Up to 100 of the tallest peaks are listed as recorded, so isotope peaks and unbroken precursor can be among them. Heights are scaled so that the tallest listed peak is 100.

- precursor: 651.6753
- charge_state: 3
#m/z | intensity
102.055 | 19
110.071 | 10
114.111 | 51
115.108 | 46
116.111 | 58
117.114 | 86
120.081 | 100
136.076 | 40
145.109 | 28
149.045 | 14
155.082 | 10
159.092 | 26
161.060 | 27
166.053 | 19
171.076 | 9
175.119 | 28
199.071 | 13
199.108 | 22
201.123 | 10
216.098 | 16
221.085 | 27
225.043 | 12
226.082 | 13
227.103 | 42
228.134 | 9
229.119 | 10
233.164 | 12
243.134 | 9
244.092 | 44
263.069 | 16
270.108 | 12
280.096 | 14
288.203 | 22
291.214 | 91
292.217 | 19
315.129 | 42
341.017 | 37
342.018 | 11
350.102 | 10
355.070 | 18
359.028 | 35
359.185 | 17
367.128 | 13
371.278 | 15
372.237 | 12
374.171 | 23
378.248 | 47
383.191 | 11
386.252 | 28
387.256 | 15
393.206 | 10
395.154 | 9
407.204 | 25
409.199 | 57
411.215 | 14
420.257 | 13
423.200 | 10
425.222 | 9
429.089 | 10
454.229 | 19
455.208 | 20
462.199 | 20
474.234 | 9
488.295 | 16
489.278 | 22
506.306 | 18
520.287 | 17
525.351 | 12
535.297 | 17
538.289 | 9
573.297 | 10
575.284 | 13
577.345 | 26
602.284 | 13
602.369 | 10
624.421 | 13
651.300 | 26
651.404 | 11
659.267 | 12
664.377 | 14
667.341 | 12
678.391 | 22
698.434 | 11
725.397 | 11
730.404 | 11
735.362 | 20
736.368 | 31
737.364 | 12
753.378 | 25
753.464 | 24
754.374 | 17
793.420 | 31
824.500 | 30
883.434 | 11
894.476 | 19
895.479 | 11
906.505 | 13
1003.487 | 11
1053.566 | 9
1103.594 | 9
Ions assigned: 291.214 [y1], 378.248 [y2], 506.306 [y3], 577.345 [y4], 678.391 [y5], 793.420 [y6], 906.505 [y7], 1053.566 [y8], 244.092 [b2], 315.129 [b3], 462.199 [b4], 575.284 [b5], 488.295 [y3-H2O], 489.278 [y3-NH3], 226.082 [b2-H2O], 883.434 [b8-NH3], 216.098 [a2], 374.171 [internal PEF], 602.284 [internal PEFLD], 102.055 [immonium E], 120.081 [immonium F], 145.109 [whole tag], 114.111 [tag reporter], 115.108 [tag reporter], 116.111 [tag reporter], 117.114 [tag reporter], 292.217 [y1 iso1]
Match: NEAFLVPEFLDTAQSK(+144.10)
Match confidence: almost certain, 99%
Elemental formula: C86[13C]3H137N20[15N]O28
Explained intensity: 42%
Bonds covered: 12 of 15
Protein: Thioredoxin domain-containing protein 2 (Txndc2, Q6P902)
Position in protein: 25-40
Precursor neutral mass: 1952.004 Da

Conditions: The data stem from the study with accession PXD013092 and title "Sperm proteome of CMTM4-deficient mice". The sample derives from Mus musculus. The sample: material: sperm; itraq mix: Cmtm4 knockout and wild type. Protease: trypsin. Measured on Q Exactive.